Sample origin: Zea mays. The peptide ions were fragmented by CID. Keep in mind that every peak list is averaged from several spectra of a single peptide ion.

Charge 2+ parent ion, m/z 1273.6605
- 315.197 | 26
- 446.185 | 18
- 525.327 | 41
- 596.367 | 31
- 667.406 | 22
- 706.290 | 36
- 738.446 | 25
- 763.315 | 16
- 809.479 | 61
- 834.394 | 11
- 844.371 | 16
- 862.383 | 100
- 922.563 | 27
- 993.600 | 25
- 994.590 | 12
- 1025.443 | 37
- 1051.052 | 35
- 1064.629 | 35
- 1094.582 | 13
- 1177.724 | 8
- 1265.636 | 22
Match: ATADSPYGVYSEQIAAIAAAAPLPAK (99%)
Theoretical neutral mass: 2545.3064 Da
Share of listed intensity explained: 96%
Bond coverage: 16 of 25
Order not shown by the fragments: A1-D4, P6-Y7, S11-Q13, P22-L23, P24-K26
Peak assignments:
| m/z | ion |
|---|---|
| 315.197 | y3 |
| 525.327 | y5 |
| 596.367 | y6 |
| 667.406 | y7 |
| 738.446 | y8 |
| 809.479 | y9 |
| 922.563 | y10 |
| 993.600 | y11 |
| 1064.629 | y12 |
| 1177.724 | y13 |
| 1051.052 | y21^2 |
| 1094.582 | y22^2 |
| 446.185 | b5 |
| 706.290 | b7 |
| 763.315 | b8 |
| 862.383 | b9 |
| 1025.443 | b10 |
| 844.371 | b9-H2O |
| 834.394 | a9 |
| 994.590 | y11+i |